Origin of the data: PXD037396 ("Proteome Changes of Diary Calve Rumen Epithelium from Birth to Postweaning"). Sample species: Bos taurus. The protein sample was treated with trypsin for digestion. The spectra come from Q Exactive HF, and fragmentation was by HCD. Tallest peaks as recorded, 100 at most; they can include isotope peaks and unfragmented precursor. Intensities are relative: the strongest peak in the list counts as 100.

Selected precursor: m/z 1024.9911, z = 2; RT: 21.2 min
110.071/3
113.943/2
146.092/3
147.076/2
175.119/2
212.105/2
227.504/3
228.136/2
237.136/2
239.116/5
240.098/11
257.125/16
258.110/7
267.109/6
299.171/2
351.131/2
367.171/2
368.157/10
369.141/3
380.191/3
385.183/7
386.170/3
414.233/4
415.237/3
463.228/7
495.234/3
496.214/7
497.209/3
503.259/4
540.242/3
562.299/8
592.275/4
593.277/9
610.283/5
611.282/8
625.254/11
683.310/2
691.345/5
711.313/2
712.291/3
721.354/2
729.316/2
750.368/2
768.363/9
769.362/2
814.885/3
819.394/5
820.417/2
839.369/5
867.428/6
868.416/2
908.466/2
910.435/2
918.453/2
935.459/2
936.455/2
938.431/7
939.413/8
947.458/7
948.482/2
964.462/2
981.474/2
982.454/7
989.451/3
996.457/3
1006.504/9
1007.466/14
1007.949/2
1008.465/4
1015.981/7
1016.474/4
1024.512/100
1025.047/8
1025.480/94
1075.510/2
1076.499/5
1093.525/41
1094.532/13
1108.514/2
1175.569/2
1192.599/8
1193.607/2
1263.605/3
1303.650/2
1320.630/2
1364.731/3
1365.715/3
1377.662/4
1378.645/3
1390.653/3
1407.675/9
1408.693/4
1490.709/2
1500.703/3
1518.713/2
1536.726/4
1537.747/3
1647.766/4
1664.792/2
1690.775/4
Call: QQQQESQVPEVHVEQQQ - secure, 99%
Elemental formula: C84H133N27O33
Theoretical neutral mass: 2047.9559 Da
Precursor error: +5.7 ppm
Matched intensity: 42%
Cleavages seen: 10 of 16
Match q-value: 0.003
Taxon: Bos taurus
Neutral mass: 2047.968 Da
Specificity: one end was not made by the enzyme
Order taken from the database: P9-E10, H12-Q16
Labelled peaks: immonium H at 110.071, y1 at 147.076, QV internal at 228.136, VH internal at 237.136, b2-H2O at 239.116, b2-NH3 at 240.098, b2 at 257.125, y2-NH3 at 258.110, b3-H2O at 367.171, b3-NH3 at 368.157, b3 at 385.183, y3-NH3 at 386.170, PEVH internal at 463.228, b4-H2O at 495.234, b4-NH3 at 496.214, PEVHV internal at 562.299, b5-NH3 at 625.254, PEVHVE internal at 691.345, b6-H2O at 711.313, b6-NH3 at 712.291, b6 at 729.316, b13-H2O++ at 750.368, y6 at 768.363, y6 isotope at 769.362, b14-H2O++ at 814.885, b7-H2O at 839.369, y7 at 867.428, b8-H2O at 938.431, b8-NH3 at 939.413, p-H2O++ at 1015.981, p-H2O++ isotope at 1016.474, y9-H2O at 1075.510, y9-NH3 at 1076.499, y9 at 1093.525, y9 isotope at 1094.532, y10-NH3 at 1175.569, y10 at 1192.599, y10 isotope at 1193.607, b11-H2O at 1263.605, y12-NH3 at 1390.653, y12 at 1407.675, b13-NH3 at 1500.703, y13-H2O at 1518.713, y13 at 1536.726, y14-NH3 at 1647.766, y14 at 1664.792